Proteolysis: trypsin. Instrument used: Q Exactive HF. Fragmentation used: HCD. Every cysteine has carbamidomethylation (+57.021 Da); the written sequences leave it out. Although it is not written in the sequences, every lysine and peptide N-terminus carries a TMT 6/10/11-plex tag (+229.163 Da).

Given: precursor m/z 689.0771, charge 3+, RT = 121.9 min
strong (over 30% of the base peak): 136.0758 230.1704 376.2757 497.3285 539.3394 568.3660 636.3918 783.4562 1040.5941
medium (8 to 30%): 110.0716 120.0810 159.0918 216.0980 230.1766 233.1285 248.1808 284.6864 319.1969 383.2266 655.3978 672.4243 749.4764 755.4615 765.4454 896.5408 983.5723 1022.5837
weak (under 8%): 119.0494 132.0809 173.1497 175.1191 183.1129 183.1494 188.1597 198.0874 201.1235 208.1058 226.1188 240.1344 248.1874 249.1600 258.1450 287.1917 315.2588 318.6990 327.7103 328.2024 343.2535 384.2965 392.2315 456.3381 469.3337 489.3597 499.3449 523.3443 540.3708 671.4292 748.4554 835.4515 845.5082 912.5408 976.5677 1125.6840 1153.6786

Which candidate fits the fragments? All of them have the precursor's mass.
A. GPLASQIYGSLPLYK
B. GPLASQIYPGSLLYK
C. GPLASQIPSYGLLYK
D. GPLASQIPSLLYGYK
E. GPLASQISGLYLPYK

E - GPLASQISGLYLPYK.

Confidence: secure, 99%
Annotated peaks:
y(3) 636.3918
b(6) 783.4562
y(1) 376.2757
tag ion 230.1704
imm. Y 136.0758
b(4) 568.3660
b(3) 497.3285
y(2) 539.3394
b(9) 1040.5941
b(5) 655.3978
b(7) 896.5408
y(4) 749.4764
a(6) 755.4615
b(6)-H2O 765.4454
int. SQ 216.0980
b(8) 983.5723
b(9)-H2O 1022.5837
a(3) 469.3337
b(10) 1153.6786
int. SQ-H2O 198.0874
y(3)++ 318.6990
a(4) 540.3708
b(1) 287.1917
int. ISG-H2O 240.1344
y(5) 912.5408
int. ISG 258.1450
a(10) 1125.6840
int. IS 201.1235
int. IS-H2O 183.1129